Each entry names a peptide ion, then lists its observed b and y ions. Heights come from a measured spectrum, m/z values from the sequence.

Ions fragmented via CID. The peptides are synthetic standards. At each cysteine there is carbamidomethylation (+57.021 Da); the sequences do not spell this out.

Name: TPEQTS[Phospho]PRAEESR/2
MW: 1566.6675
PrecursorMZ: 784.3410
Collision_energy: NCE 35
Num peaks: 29
262.151 24 y2
374.191 1 y6++
391.194 15 y3
422.717 11 y7++
456.209 7 b4
489.208 1 b8++
506.216 1 y8++
520.236 10 y4
557.257 6 b5
589.248 1 b10++
591.273 18 y5
620.770 29 y10++
653.769 3 b11++
685.291 100 y11++
697.285 2 b12++
724.255 8 b6
733.817 11 y12++
747.374 2 y6
821.308 2 b7
844.427 93 y7
977.409 6 b8
1011.426 15 y8
1048.446 5 b9
1112.473 9 y9
1177.489 7 b10
1240.532 13 y10
1306.531 16 b11
1369.574 1 y11
1393.563 2 b12

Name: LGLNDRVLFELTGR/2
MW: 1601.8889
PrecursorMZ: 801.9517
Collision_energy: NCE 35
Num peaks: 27
333.188 4 y3
446.272 28 y4
467.771 2 y8++
513.267 3 b5
514.798 2 b9++
545.822 100 y9++
575.315 9 y5
579.319 3 b10++
603.336 10 y10++
635.861 3 b11++
660.357 3 y11++
669.368 11 b6
686.385 8 b12++
714.896 2 b13++
716.899 5 y12++
722.383 23 y6
745.410 5 y13++
768.436 7 b7
835.467 28 y7
881.520 13 b8
934.536 27 y8
1028.589 11 b9
1090.637 2 y9
1157.631 41 b10
1270.715 11 b11
1371.763 4 b12
1428.785 8 b13

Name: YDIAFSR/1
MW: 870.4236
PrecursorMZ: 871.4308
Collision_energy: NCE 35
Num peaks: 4
392.182 4 b3
463.219 2 b4
593.341 100 y5
610.287 1 b5